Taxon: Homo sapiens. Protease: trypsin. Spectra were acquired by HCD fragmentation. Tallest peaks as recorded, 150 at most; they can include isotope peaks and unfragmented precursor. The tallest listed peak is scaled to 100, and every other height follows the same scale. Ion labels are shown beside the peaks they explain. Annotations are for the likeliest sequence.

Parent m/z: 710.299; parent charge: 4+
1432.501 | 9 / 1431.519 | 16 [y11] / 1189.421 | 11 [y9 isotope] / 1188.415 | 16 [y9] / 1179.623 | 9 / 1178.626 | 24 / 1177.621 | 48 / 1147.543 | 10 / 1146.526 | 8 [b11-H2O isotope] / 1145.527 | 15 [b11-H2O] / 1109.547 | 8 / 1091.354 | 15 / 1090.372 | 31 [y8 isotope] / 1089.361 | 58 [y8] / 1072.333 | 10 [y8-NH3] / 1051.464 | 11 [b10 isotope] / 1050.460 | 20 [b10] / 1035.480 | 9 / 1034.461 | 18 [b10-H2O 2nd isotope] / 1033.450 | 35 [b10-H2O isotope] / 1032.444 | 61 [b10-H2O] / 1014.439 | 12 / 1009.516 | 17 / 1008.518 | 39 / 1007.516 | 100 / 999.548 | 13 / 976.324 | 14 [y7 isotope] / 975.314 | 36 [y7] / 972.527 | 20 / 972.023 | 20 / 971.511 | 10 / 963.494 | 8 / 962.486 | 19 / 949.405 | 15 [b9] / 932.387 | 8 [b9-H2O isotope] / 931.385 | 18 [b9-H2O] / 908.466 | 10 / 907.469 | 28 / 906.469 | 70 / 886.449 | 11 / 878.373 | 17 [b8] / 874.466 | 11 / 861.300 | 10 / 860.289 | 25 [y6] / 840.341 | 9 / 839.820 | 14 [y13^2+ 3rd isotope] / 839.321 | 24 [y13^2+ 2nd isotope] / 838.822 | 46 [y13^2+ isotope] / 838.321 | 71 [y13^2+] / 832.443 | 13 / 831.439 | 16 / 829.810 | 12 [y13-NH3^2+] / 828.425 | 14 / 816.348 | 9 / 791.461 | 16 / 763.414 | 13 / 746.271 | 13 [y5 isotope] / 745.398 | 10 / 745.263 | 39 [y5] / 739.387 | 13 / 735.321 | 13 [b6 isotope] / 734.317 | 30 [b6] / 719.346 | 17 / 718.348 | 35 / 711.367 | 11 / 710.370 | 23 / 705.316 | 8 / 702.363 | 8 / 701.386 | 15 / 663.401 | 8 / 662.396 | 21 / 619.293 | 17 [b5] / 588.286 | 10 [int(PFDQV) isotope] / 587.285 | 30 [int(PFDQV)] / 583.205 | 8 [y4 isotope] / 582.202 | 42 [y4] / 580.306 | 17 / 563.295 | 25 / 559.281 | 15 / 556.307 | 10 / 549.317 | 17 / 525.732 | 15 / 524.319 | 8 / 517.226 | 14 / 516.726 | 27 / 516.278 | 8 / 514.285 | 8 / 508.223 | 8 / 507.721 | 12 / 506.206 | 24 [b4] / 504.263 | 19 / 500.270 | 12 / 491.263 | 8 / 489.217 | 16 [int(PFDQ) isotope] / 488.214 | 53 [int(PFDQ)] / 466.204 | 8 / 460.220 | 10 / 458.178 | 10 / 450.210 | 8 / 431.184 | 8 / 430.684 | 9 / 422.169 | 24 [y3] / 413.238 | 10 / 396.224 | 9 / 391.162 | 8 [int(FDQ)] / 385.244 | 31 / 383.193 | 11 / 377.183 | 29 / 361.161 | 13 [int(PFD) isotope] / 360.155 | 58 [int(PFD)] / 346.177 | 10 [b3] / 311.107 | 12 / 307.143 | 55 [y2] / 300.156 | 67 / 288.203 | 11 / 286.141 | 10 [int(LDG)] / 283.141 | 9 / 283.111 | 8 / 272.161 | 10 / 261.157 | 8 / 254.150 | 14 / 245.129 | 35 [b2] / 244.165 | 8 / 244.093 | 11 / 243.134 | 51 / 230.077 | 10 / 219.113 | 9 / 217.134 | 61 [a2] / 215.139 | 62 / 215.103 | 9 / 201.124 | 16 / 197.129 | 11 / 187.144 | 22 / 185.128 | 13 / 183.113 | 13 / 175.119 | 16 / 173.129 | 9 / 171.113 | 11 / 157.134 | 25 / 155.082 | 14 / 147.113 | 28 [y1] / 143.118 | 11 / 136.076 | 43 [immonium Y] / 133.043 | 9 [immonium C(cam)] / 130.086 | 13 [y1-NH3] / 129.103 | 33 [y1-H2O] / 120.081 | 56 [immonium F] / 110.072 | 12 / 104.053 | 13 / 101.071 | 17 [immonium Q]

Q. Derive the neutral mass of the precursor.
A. The value is 2837.167 Da, the product of (m/z − 1.00728) and 4.

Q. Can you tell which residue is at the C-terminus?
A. Residue: lysine (K).

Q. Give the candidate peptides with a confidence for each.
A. PFTC(+57.02)LDGSATIPFDQVNDDYC(+57.02)DC(+57.02)K
Estimated probability: 99%

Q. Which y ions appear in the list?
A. y1, y2, y3, y4, y5, y6, y7, y8, y9, y11 and y13.

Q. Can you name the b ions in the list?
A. b2, b3, b4, b5, b6, b8, b9 and b10.

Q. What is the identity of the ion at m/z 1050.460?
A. The ion at m/z 1050.460 is b10, corresponding to the first 10 residues (PFTCLDGSAT), charge 1+.